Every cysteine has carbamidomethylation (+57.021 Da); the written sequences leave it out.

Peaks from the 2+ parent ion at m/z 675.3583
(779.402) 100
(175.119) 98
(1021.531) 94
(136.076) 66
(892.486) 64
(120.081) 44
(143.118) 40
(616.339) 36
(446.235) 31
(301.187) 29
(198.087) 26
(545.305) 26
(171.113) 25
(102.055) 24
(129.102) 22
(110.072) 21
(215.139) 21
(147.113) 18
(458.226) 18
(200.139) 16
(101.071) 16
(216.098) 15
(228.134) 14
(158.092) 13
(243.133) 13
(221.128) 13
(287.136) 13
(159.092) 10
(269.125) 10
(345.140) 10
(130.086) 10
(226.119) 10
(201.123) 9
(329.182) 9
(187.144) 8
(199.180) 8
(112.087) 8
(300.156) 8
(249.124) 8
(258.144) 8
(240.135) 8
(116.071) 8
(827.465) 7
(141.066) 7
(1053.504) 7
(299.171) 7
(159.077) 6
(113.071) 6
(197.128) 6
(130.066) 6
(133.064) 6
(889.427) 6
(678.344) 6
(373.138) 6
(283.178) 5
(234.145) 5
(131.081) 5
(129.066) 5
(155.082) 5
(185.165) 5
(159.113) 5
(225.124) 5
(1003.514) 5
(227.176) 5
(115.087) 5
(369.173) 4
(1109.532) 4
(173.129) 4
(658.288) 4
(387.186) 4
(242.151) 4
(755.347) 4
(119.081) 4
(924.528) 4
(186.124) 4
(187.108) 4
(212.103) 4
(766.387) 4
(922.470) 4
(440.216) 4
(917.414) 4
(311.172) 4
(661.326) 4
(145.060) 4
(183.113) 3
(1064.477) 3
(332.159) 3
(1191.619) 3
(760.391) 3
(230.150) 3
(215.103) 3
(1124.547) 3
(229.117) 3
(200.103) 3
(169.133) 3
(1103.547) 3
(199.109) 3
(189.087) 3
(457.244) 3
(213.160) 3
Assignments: 102.06 Imm-E, 112.09 Imm-R-NH3, 131.08 a2, 136.08 Imm-Y, 141.07 b2-H2O, 143.12 GI-CO internal, 145.06 SG internal, 158.09 y1-NH3, 159.08 b2, 171.11 GI internal, 175.12 y1, 187.11 VD-CO internal, 198.09 b3-H2O, 215.10 VD internal, 215.14 IE-CO internal, 216.10 b3, 225.12 IE-H2O internal, 228.13 AVG internal, 240.14 SGI-H2O internal, 243.13 IE internal, 258.14 SGI internal, 300.16 y6-NH3^2+, 301.19 a4, 311.17 b4-H2O, 329.18 b4, 387.19 SGIE internal, 440.22 b5-H2O, 446.24 y4, 458.23 b5, 545.31 y5, 616.34 y6, 779.40 y7, 892.49 y8, 1003.51 y9-H2O, 1021.53 y9, 1191.62 y11
ID: ASGIEIYAVGVDR - 0.99
Precursor error: +2.5 ppm
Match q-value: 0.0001

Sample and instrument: The biological material was derived from Danio rerio. 25 larval heads lysed in LYSE buffer with beads and sonication; iST kit (PreOmics) digestion; C18 nano-LC (Ultimate 3000 RSLCnano) on Q Exactive, HCD; MaxQuant label-free quantification. Protease used: trypsin. The instrument in this experiment was Q Exactive. Fragment peaks have been charge-reduced to 1+ wherever their charge could be determined.